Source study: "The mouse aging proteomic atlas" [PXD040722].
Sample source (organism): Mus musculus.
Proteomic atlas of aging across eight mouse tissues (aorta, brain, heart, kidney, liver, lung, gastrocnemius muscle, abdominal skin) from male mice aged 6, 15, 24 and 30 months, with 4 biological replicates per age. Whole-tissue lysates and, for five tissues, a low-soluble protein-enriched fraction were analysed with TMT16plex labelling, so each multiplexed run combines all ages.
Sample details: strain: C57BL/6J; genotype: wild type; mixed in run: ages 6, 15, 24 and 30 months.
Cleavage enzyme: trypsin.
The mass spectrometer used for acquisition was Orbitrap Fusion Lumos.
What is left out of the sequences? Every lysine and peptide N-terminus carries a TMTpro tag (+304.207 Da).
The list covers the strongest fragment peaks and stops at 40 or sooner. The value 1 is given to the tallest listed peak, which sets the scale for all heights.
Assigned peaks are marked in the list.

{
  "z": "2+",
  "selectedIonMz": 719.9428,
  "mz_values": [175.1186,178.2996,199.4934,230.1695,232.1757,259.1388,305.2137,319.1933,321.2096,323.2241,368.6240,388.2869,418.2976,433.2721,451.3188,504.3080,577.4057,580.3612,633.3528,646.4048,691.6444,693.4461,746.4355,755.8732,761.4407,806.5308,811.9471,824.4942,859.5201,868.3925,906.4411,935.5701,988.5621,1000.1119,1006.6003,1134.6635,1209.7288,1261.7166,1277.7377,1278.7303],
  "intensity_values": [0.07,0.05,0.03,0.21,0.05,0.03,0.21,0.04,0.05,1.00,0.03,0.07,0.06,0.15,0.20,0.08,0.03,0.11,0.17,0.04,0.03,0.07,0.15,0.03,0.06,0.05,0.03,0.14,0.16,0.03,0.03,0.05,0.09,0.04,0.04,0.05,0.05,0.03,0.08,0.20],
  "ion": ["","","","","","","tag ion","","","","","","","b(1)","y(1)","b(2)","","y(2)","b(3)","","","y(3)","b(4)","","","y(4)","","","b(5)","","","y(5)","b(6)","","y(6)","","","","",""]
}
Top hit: QAELLEK
Reliability: 99%
Alternatives: none found
Mods: only the fixed ones; Calculated monoisotopic mass: 1437.8688 Da; Precursor error: +1.5 ppm; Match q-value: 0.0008; Precursor neutral mass: 1437.871 Da; Order not fixed by the main ion series: none